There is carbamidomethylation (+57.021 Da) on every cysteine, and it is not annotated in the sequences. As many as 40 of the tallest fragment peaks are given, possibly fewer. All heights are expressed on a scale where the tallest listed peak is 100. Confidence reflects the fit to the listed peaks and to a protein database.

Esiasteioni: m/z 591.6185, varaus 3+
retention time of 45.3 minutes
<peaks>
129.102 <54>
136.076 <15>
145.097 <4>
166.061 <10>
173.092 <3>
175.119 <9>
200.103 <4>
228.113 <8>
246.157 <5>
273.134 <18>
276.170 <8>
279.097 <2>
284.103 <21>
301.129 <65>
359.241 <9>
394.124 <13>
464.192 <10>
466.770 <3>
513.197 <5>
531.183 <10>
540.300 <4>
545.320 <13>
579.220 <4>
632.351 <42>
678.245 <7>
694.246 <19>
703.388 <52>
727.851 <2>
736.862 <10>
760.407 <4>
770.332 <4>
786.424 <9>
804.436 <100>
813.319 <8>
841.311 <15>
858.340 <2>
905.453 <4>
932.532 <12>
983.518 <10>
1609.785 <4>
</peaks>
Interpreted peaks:
mz,ion
175.119,y1
246.157,y2
359.241,y3
545.320,y4
632.351,y5
703.388,y6
804.436,y7
932.532,y8
466.770,y8++
540.300,y9++
736.862,y12++
1609.785,y13
301.129,b2
464.192,b3
579.220,b4
694.246,b5
841.311,b6
786.424,y7-H2O
727.851,y12-H2O++
273.134,a2
813.319,a6
145.097,int TA-CO
173.092,int TA
276.170,int FK
279.097,int YD
394.124,int YDD
531.183,int HYDD
136.076,imm. Y
First choice: YHYDDFKTASWLAR
Confidence: 0.99
Calculated mass: 1771.8318 Da | Precursor error: +1.0 ppm | Share of listed intensity explained: 78% | Bonds covered: 13 of 13 | Source protein: Glutaminase A (SMACR_02525, A0A8S8ZQD4) | Position in protein: 328-341 | Species: Sordaria macrospora | Neutral mass: 1771.834 Da

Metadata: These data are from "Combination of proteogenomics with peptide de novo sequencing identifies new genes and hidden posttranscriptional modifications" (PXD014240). Sample origin: Sordaria macrospora. Recorded for this sample: strain: R19027 (wild type); genotype: wild type; genome: PRJNA391581; material: mycelium; time: 7 days; medium: BMM liquid medium; method: trypsin digestion, pH 8. Peptides were produced with trypsin as the protease.